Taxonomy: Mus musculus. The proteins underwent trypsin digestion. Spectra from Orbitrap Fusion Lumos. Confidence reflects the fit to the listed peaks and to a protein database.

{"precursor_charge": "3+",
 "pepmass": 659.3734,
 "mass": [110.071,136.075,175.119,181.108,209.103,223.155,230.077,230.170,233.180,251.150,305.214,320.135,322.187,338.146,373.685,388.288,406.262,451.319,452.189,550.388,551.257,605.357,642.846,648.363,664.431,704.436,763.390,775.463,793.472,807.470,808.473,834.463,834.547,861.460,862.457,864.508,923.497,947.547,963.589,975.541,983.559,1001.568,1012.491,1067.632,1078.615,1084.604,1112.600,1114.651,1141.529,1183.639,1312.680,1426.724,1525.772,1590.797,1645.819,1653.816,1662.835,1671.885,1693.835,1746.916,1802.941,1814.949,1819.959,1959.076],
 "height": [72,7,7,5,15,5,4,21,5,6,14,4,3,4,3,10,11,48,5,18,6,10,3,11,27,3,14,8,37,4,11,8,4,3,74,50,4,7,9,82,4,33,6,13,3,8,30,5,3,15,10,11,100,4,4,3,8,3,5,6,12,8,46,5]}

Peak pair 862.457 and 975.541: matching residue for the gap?
That is a gap of 113.084, so it matches leucine or isoleucine (L/I) (residue mass 113.084).

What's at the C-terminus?
That is lysine (K).

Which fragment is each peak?
| m/z | ion |
|---|---|
| 110.071 | imm H |
| 181.108 | int HA-CO |
| 209.103 | int HA |
| 223.155 | int LH-CO |
| 230.077 | int ND |
| 251.150 | int LH |
| 305.214 | cleaved tag |
| 320.135 | int HAE-H2O |
| 322.187 | int LHA |
| 338.146 | int HAE |
| 406.262 | b1 |
| 451.319 | y1 |
| 452.189 | int HAEN |
| 550.388 | y2 |
| 648.363 | b3 |
| 664.431 | y3 |
| 763.390 | b4 |
| 775.463 | y4-H2O |
| 793.472 | y4 |
| 834.463 | a5 |
| 862.457 | b5 |
| 864.508 | y5 |
| 947.547 | a6 |
| 975.541 | b6 |
| 983.559 | y6-H2O |
| 1001.568 | y6 |
| 1084.604 | a7 |
| 1112.600 | b7 |
| 1114.651 | y7 |
| 1183.639 | b8 |
| 1312.680 | b9 |
| 1426.724 | b10 |

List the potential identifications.
[TMTpro]-TQNDVLHAENVK[TMTpro], 0.99